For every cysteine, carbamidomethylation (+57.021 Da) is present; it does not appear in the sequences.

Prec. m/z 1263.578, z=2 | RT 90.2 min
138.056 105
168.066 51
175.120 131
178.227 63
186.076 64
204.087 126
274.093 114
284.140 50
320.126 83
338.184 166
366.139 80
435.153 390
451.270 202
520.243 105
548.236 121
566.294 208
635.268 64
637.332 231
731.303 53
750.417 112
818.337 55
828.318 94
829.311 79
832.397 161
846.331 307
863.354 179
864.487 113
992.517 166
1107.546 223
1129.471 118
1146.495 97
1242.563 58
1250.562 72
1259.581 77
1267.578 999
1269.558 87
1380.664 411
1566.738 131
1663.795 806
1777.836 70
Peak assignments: y1 +R = 175.120 | y2 +Y = 338.184 | y3 +L = 451.270 | y4 +D = 566.294 | y5 +A = 637.332 | y6 +L = 750.417 | y8 +QN = 992.517 | y9 +D = 1107.546 | y10 +C = 1267.578 | y11 +I = 1380.664 | y12 +W = 1566.738 | y13 +P = 1663.795 | y13^2+ = 832.397 | y14 +N = 1777.836 | b3 +DGF = 320.126 | b4 +D = 435.153 | b5 +I = 548.236 | b6 +S = 635.268 | b8 +NN = 863.354 | b10 +PW = 1146.495 | b11 +I = 1259.581 | y10-NH3 = 1250.562 | b7-H2O = 731.303 | b8-NH3 = 846.331 | b10-NH3 = 1129.471 | b11-NH3 = 1242.563 | a5 = 520.243 | internal PW = 284.140
Match: DGFDISNNPWICDQNLADLYR (prob. 99%)
Chemical formula: C110H160N30O37S
Monoisotopic mass: 2525.1281 Da
Intensity explained: 85%
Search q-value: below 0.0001
Observed mass: 2525.141 Da

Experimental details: Digestion was done with trypsin. Peptides were fragmented with HCD and the spectra were recorded on Orbitrap Fusion Lumos.